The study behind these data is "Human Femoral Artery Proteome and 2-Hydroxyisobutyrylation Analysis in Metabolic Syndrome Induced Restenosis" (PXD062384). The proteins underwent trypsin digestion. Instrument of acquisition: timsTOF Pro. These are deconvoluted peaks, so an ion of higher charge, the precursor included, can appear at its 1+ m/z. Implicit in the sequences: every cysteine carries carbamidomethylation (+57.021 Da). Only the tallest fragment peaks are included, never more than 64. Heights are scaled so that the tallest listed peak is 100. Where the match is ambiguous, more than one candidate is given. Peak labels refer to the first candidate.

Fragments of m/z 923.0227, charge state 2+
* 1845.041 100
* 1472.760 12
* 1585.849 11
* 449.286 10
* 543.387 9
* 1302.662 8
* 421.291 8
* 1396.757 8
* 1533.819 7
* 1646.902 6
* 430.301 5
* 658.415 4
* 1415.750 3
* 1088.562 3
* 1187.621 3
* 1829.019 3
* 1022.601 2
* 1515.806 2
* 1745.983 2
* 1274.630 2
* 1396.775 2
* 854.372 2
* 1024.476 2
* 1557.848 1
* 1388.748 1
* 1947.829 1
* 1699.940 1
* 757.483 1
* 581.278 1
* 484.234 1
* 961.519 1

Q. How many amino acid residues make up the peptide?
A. 16 amino acid residues.

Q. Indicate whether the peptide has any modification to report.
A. Modifications to report: none.

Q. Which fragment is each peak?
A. 430.301 is y4, 543.387 is y5, 658.415 is y6, 757.483 is y7, 1022.601 is y9, 1396.757 is y12, 1533.819 is y13, 1646.902 is y14, 1745.983 is y15, 449.286 is b4, 1088.562 is b9, 1187.621 is b10, 1302.662 is b11, 1415.750 is b12, 1472.760 is b13, 1585.849 is b14, 1515.806 is y13-H2O, 421.291 is a4, 1557.848 is a14, 1845.041 is precursor

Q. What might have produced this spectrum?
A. VVLHPNYHQVDIGLIK
Probability: 0.99
Close rivals: nothing close

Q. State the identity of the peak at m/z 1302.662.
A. The peak at m/z 1302.662 is b11: the first 11 residues (VVLHPNYHQVD), charge 1+.

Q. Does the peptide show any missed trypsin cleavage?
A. Zero missed sites.

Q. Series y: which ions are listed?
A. y4, y5, y6, y7, y9, y12, y13, y14 and y15.